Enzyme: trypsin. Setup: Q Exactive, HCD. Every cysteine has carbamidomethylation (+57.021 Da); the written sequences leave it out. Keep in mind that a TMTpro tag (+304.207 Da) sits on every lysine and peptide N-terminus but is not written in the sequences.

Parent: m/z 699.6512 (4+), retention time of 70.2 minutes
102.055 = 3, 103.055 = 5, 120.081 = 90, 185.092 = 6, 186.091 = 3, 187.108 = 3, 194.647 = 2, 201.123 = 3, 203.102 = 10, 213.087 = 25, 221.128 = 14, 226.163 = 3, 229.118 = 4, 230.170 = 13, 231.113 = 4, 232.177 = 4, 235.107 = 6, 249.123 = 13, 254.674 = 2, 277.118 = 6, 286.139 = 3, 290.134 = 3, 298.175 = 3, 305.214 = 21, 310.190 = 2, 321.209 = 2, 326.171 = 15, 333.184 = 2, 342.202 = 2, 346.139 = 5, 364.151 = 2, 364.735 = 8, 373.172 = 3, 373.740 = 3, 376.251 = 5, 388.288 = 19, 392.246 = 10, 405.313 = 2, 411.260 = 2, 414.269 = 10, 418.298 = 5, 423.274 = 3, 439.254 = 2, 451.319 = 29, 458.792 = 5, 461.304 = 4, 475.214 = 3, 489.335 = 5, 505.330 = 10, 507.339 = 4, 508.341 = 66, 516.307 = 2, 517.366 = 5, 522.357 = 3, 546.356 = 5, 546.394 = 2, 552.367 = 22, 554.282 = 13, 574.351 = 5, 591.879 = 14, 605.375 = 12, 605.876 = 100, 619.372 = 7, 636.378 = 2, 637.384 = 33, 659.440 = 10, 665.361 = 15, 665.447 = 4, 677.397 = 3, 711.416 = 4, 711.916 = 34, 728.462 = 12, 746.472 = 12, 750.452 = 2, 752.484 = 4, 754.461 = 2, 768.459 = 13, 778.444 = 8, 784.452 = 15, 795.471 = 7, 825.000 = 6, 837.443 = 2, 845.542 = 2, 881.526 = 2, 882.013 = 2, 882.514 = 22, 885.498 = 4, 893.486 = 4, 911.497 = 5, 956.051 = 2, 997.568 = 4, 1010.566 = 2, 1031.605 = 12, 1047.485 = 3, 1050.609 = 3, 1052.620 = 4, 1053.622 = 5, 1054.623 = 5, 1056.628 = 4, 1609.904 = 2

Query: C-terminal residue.
K, that is, lysine.

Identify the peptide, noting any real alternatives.
1. SLCLKPDLLDFTFEGK, probability 99%

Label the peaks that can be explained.
102.055	immonium E
120.081	immonium F
185.092	int(PD-CO)
201.123	int(DL-CO)
213.087	int(PD)
221.128	int(FT-CO)
226.163	y1²⁺
229.118	int(DL)
231.113	int(FT-H2O)
249.123	int(FT)
254.674	y2²⁺
277.118	int(FE)
305.214	tag ion
310.190	y3-H2O²⁺
326.171	int(PDL)
342.202	int(DLL)
346.139	int(DFT-H2O)
364.151	int(DFT)
392.246	b1
439.254	int(PDLL)
451.319	y1
505.330	b2
508.341	y2
546.394	int(LK)
554.282	int(PDLLD)
605.876	b5²⁺
619.372	y3-H2O
637.384	y3
665.361	b3
711.916	b7²⁺
750.452	a4
768.459	b8²⁺
778.444	b4
784.452	y4
825.000	b9²⁺
882.514	b10²⁺
885.498	y5
956.051	b11²⁺
997.568	b12-H2O²⁺

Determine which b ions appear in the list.
b1, b2, b3, b4, b5, b7, b8, b9, b10 and b11.